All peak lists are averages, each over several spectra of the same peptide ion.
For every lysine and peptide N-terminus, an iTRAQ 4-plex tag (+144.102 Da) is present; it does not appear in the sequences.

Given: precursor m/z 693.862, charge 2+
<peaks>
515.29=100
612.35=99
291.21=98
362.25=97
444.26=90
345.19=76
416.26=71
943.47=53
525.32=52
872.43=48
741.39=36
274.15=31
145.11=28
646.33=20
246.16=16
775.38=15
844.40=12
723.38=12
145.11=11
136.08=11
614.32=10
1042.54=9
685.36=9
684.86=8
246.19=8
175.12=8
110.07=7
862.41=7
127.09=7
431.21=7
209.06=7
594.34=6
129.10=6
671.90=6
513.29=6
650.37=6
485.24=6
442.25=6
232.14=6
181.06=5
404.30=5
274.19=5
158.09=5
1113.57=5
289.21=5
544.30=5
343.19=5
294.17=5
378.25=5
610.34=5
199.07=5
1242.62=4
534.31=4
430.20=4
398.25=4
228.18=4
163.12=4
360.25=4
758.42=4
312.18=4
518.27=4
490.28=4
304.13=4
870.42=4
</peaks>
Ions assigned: 136.08 -> imm(Y) | 145.11 -> tag ion | 246.16 -> a1 | 274.15 -> b1 | 274.19 -> y1-NH3 | 291.21 -> y1 | 345.19 -> b2 | 362.25 -> y2 | 416.26 -> a3 | 444.26 -> b3 | 515.29 -> b4 | 525.32 -> y3 | 594.34 -> y4-H2O | 612.35 -> y4 | 646.33 -> b5 | 684.86 -> precursor-H2O^2+ | 685.36 -> precursor-H2O^2+ isotope | 723.38 -> y5-H2O | 741.39 -> y5 | 775.38 -> b6 | 844.40 -> b7-H2O | 862.41 -> b7 | 872.43 -> y6 | 943.47 -> y7 | 1042.54 -> y8 | 1113.57 -> y9
Likeliest peptide: EAVAMESYAK (prob. 99%)
PTMs: only the fixed ones
Formula: C55[13C]6H99N13[15N]2O19S
Monoisotopic mass: 1385.7104 Da
Cleavages seen: 9 of 9

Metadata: Sample origin: Plasmodium falciparum. Tandem mass spectra were obtained by HCD.